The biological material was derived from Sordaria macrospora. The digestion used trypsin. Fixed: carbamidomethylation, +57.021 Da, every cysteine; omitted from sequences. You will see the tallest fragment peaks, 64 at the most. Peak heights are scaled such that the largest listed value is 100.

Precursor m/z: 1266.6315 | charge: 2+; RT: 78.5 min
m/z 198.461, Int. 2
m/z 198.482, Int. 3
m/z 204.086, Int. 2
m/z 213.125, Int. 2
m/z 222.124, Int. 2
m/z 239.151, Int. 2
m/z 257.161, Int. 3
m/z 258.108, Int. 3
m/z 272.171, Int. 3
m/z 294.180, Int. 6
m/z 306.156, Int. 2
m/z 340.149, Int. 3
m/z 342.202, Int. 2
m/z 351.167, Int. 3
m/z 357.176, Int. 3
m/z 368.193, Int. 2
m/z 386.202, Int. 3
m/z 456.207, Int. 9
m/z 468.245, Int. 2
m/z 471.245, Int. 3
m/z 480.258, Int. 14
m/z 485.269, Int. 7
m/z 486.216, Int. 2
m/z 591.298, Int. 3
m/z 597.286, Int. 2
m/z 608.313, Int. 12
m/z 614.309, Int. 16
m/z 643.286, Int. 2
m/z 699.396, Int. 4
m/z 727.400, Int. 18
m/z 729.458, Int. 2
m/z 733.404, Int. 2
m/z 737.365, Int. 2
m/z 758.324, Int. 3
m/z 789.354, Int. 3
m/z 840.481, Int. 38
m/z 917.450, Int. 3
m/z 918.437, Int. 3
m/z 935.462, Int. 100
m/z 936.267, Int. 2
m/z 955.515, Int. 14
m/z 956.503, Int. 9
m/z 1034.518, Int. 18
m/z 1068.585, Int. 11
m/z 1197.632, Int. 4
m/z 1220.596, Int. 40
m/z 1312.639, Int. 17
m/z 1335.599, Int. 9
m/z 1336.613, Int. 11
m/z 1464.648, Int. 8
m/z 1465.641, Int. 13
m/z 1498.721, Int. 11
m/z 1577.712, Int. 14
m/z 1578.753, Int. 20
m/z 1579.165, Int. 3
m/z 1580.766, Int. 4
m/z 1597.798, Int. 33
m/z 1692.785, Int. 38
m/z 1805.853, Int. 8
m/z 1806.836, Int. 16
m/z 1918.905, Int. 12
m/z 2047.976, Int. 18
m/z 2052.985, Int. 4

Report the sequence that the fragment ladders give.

Taking the precursor at m/z 1266.6315 with its charge of 2+, we get a neutral mass of 2531.248 Da.

y series, reading in from the C-terminus, initial value water plus a proton (19.018):
y2 294.180: +275.162 = tentatively F + K, order unknown
y3 480.258: +186.078 = W
y4 608.313: +128.055 = Q
y5 737.365: +129.052 = E
y7 935.462: +198.097 = tentatively P + T, order unknown
y8 1034.518: +99.056 = V
y? 1220.596: +186.078 = tentatively W, or A + D, or E + G, order unknown
y? 1464.648: +244.052 = tentatively D + E, order unknown
y? 1805.853: +341.205 = an open gap
y? 2047.976: +242.123 = tentatively E + L/I, or K + N, order unknown
Final y -> MH+: 484.28 = an open gap

b ions, from the N-terminus, starting at a proton (1.007):
b2 257.161: +256.154 = tentatively K + Q, order unknown
b3 386.202: +129.041 = E
b4 485.269: +99.067 = V
b5 614.309: +129.040 = E
b6 727.400: +113.091 = L/I
b7 840.481: +113.081 = L/I
b8 955.515: +115.034 = D
b9 1068.585: +113.070 = L/I
b10 1197.632: +129.047 = E
b11 1312.639: +115.007 = D
b? 1498.721: +186.082 = tentatively W, or A + D, or E + G, or S + V, order unknown
b? 1597.798: +99.077 = V
b? 2052.985: +455.187 = an open gap
The last b ion falls 461.26 short of MH+ minus water, which corresponds to an open gap

The steps fix (256.154 Da)EVELLDLED(186.082 Da)V(198.097 Da)EQW(275.162 Da), where a mass stands for residues that they leave open. I and L are not distinguished.

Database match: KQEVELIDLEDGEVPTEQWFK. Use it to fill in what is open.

256.154 = KQ (calculated 256.154)
186.082 = GE (calculated 186.064)
198.097 = PT (calculated 198.100)
275.162 = FK (calculated 275.163)
Calculated mass 2531.243 Da; observed 2531.248 Da.

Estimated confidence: secure
Ions assigned: 294.180 is y2, 480.258 is y3, 608.313 is y4, 737.365 is y5, 935.462 is y7, 1034.518 is y8, 1220.596 is y10, 1335.599 is y11, 1464.648 is y12, 1692.785 is y14, 1805.853 is y15, 1918.905 is y16, 2047.976 is y17, 257.161 is b2, 386.202 is b3, 485.269 is b4, 614.309 is b5, 727.400 is b6, 840.481 is b7, 955.515 is b8, 1068.585 is b9, 1197.632 is b10, 1312.639 is b11, 1498.721 is b13, 1597.798 is b14, 2052.985 is b18, 591.298 is y4-17, 917.450 is y7-18, 918.437 is y7-17, 239.151 is b2-18, 368.193 is b3-18, 468.245 is b4-17, 597.286 is b5-17, 1580.766 is b14-17, 699.396 is a6, 258.108 is internal-QE, 342.202 is internal-VEL, 357.176 is internal-QEV, 456.207 is internal-PTEQ, 471.245 is internal-EVEL, 486.216 is internal-QEVE, 789.354 is internal-PTEQWF, 1336.613 is y11 isotope, 1465.641 is y12 isotope